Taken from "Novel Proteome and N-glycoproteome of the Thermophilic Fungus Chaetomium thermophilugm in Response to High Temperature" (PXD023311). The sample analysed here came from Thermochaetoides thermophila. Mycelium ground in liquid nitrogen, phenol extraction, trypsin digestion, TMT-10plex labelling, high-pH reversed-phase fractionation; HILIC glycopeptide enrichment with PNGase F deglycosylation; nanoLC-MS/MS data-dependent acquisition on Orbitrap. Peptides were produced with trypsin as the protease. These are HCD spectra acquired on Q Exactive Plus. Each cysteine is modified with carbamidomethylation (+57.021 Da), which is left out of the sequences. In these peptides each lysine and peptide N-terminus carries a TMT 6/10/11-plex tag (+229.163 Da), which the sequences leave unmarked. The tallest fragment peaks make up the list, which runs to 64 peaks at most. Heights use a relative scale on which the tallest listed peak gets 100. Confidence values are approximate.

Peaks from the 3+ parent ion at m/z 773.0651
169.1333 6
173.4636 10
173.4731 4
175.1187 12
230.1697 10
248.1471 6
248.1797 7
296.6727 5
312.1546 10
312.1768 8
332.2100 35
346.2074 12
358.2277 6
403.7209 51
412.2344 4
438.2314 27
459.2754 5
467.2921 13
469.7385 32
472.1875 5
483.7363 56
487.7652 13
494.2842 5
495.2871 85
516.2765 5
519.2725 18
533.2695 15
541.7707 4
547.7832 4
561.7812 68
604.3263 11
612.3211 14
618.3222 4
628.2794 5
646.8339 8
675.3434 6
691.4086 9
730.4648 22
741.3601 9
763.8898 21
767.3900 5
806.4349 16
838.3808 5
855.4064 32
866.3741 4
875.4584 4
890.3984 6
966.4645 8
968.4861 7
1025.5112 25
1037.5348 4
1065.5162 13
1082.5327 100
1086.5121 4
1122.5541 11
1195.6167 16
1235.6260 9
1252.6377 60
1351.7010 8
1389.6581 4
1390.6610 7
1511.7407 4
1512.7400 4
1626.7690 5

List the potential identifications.
* AGHPVDCVGIGGINESNVHR, probability 90%

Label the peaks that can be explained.
y1 (175.1187); tag ion (230.1697); b3 2+ (248.1471); b4 2+ (296.6727); int. PVD (312.1546); y2 (312.1768); b5 2+ (346.2074); b2 (358.2277); b6 2+ (403.7209); a3 (467.2921); int. PVDC (472.1875); b7 2+ (483.7363); b3 (495.2871); b8 2+ (533.2695); y10 2+ (541.7707); b9 2+ (561.7812); y5 (612.3211); b10 2+ (618.3222); int. PVDCVG (628.2794); b11 2+ (646.8339); b12 2+ (675.3434); b5 (691.4086); y6 (741.3601); prec-NH3 3+ (767.3900); b6 (806.4349); y7-NH3 (838.3808); y7 (855.4064); b7 (966.4645); y8 (968.4861); y9 (1025.5112); y10 (1082.5327); b9 (1122.5541); y11 (1195.6167); y12 (1252.6377); y13 (1351.7010); y14 (1511.7407); y14 iso1 (1512.7400); y15 (1626.7690)

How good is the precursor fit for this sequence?
Against the calculated m/z of 773.0605, the error is +6.0 ppm.